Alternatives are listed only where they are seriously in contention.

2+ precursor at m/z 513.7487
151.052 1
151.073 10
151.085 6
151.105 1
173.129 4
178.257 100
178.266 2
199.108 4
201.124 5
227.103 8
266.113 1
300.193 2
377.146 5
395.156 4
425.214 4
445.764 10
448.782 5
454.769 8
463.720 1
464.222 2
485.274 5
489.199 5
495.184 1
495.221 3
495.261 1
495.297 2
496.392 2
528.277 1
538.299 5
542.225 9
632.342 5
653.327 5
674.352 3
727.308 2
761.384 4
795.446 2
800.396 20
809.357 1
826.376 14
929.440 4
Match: PEFDLSRY
Probability: 99%
Modified residues: none | Mass error: +1.0 ppm | Bonds covered: 5 of 7 | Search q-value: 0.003 | Source protein: Prostacyclin synthase (PTGIS, Q16647)
Matched peaks:
- 425.214: y3
- 538.299: y4
- 653.327: y5
- 800.396: y6
- 929.440: y7
- 227.103: b2
- 489.199: b4
- 199.108: a2

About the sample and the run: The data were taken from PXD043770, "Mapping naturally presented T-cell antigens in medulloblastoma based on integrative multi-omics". Sample origin: Homo sapiens. Experimental condition: material: brain tumor tissue; clinical group: medulloblastoma; extract: HLA class I immunoprecipitation (W6/32). No digest: the peptides were measured without adding a protease. Instrument and fragmentation method: Orbitrap Fusion Lumos, CID.